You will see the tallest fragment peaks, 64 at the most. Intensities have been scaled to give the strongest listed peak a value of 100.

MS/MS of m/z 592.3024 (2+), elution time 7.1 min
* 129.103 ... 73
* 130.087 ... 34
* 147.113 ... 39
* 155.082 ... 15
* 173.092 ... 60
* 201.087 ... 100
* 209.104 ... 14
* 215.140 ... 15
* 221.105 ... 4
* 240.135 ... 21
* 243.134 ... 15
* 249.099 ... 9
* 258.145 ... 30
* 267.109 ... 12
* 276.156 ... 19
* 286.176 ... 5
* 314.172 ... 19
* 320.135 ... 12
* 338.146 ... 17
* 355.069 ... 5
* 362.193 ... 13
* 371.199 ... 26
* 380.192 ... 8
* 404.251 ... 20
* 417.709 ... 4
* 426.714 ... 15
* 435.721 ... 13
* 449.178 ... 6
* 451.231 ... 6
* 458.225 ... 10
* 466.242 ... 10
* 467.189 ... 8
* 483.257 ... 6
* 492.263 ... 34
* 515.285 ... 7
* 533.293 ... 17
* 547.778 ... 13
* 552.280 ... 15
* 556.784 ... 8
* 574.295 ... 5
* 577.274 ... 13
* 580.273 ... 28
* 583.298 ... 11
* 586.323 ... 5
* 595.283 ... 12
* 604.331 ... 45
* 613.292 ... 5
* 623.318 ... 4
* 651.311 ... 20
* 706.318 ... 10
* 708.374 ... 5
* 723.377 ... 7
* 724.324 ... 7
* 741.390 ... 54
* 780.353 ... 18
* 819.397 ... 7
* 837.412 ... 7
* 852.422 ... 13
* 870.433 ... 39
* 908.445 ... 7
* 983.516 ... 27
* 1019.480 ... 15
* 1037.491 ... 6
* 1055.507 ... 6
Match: AEIEHAEKEK (prob. 0.99)
Modifications: none; Elemental formula: C50H82N14O19; Protein's organism: Homo sapiens; Residues the ladder does not order: none
Fragment annotation: y1-H2O = 129.10 | y1-NH3 = 130.09 | y1 = 147.11 | a2 = 173.09 | b2 = 201.09 | int HA = 209.10 | int EI-CO = 215.14 | int EI = 243.13 | int EH-H2O = 249.10 | y2-H2O = 258.15 | int EH = 267.11 | y2 = 276.16 | a3 = 286.18 | b3 = 314.17 | int EHA-H2O = 320.14 | int EHA = 338.15 | y6-H2O 2+ = 362.19 | y6 2+ = 371.20 | int IEH = 380.19 | y3 = 404.25 | y7-H2O 2+ = 426.71 | y7 2+ = 435.72 | int IEHA = 451.23 | int AEKE = 458.23 | int HAEK = 466.24 | int EHAE = 467.19 | y8-H2O 2+ = 483.26 | y8 2+ = 492.26 | y4-H2O = 515.29 | y4 = 533.29 | y9-H2O 2+ = 547.78 | a5 = 552.28 | y9 2+ = 556.78 | b5 = 580.27 | p-H2O 2+ = 583.30 | y5-H2O = 586.32 | y5 = 604.33 | a6 = 623.32 | b6 = 651.31 | y6-H2O = 723.38 | y6 = 741.39 | b7 = 780.35 | y7-H2O = 852.42 | y7 = 870.43 | b8 = 908.45 | y8 = 983.52 | b9-H2O = 1019.48 | b9 = 1037.49

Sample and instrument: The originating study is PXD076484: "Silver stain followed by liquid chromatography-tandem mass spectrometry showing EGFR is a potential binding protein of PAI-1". Derived from Homo sapiens. Conditions of this sample: strain: Panc-1; material: pancreatic ductal adenocarcinoma cells; treatment: pull-down with bait Flag-PAI-1; extract: anti-Flag immunoprecipitate. Proteins were digested with trypsin. The instrument was Q Exactive Plus, and the fragmentation method was HCD.